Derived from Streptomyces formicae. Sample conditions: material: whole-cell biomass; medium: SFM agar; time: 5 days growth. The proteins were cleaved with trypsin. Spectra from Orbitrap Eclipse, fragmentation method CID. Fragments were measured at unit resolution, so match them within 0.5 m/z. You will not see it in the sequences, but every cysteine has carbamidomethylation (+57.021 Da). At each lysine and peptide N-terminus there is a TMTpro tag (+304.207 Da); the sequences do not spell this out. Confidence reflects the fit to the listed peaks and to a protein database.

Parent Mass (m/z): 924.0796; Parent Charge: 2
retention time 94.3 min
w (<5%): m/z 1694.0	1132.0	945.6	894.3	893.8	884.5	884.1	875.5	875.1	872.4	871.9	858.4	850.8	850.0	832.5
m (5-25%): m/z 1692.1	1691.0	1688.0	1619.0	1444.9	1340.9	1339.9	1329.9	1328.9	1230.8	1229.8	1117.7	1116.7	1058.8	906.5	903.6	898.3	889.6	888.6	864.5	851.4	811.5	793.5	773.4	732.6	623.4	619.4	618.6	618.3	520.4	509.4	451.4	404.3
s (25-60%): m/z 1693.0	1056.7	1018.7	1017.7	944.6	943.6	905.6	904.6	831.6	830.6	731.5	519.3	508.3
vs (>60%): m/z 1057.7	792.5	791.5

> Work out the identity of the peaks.
y5 = 791.5 | b7 = 1056.7 | b5 = 830.6 | b6 = 943.6 | y6 = 904.6 | y2 = 508.3 | b4 = 731.5 | y7 = 1017.7 | b2 = 519.3 | y8 = 1116.7 | b3 = 618.3 | b1 = 404.3 | y9 = 1229.8 | b2 M+1 = 520.4 | y10 = 1328.9 | b10 = 1339.9 | y1 = 451.4 | y5-H2O = 773.4 | y3 = 623.4

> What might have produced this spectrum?
VDVLVILPADGK - near certain

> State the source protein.
Substrate-binding domain-containing protein (J4032_13730, A0ABY3WIN3), residues 111 to 122 (shared; other genes: 1).

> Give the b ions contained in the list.
b1, b2, b3, b4, b5, b6, b7 and b10.